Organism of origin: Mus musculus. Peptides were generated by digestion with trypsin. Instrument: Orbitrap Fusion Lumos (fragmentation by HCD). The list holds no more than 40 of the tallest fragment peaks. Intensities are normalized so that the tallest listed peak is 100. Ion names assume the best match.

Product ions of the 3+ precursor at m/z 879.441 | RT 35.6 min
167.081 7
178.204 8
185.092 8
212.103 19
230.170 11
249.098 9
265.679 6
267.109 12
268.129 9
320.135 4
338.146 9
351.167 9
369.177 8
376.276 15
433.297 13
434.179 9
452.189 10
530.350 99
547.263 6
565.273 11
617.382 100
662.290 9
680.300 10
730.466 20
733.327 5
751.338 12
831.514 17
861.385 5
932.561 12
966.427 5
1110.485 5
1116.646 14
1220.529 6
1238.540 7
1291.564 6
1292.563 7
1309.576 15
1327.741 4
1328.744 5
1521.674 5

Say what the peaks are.
376.28 is y1 +K(tmt); 433.30 is y2 +G; 530.35 is y3 +P; 265.68 is y3²⁺; 617.38 is y4 +S; 730.47 is y5 +I; 831.51 is y6 +T; 932.56 is y7 +T; 1116.65 is y9 +PS; 1327.74 is y11 +PN; 267.11 is b2 +EH; 338.15 is b3 +A; 452.19 is b4 +N; 565.27 is b5 +I; 680.30 is b6 +D; 751.34 is b7 +A; 966.43 is b9 +QS; 1110.49 is b11 +GS; 1238.54 is b12 +Q; 1309.58 is b13 +A; 249.10 is b2-H2O; 320.14 is b3-H2O; 434.18 is b4-H2O; 547.26 is b5-H2O; 662.29 is b6-H2O; 733.33 is b7-H2O; 861.39 is b8-H2O; 1220.53 is b12-H2O; 1291.56 is b13-H2O; 167.08 is PS-H2O internal; 185.09 is PS internal; 212.10 is PN internal; 230.17 is tag ion; 1292.56 is b13-H2O+i; 1328.74 is y11+i

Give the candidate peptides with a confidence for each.
1. EHANIDAQSGSQAPNPSTTISPGK(tmt) (confidence 99%)

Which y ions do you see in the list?
y1, y2, y3, y4, y5, y6, y7, y9 and y11.

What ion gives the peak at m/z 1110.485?
The ion b11 accounts for m/z 1110.485: the first 11 residues (EHANIDAQSGS), charge 1+.

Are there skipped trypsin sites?
Missed cleavages: none.

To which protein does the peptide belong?
NAD-dependent protein deacetylase sirtuin-2 (Sirt2, Q8VDQ8), residues 348 to 371.